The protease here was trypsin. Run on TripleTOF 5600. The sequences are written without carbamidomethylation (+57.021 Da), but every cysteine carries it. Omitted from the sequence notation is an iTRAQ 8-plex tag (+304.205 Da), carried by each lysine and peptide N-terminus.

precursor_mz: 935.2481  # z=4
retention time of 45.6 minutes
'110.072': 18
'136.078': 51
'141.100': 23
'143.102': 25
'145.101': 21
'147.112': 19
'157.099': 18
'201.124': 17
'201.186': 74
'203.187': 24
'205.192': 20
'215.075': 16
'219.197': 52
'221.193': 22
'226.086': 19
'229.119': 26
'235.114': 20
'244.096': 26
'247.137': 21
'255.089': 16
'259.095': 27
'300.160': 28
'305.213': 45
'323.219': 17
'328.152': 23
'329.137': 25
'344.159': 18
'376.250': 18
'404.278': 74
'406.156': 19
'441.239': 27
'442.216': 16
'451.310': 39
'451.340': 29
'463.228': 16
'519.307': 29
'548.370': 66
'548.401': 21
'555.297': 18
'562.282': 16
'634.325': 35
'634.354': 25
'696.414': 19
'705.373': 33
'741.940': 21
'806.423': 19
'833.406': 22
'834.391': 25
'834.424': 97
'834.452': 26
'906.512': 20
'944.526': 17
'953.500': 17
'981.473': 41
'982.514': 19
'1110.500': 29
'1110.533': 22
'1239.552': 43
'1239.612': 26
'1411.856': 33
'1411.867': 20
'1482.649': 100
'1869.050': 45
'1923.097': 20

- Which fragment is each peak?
  451.31  y1 +K
548.37  y2 +P
1411.86  y8
741.94  y9 2+ +A
404.28  b1 +V
519.31  b2 +D
634.33  b3 +D
705.37  b4 +A
834.42  b5 +E
981.47  b6 +F
1110.53  b7 +E
1239.55  b8 +E
1482.65  b10 +NE
806.42  a5
136.08  immonium Y
305.21  cleaved tag

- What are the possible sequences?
  VDDAEFEENEVYAIDIVASTGEGKPK (99%)

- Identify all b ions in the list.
  b1, b2, b3, b4, b5, b6, b7, b8 and b10.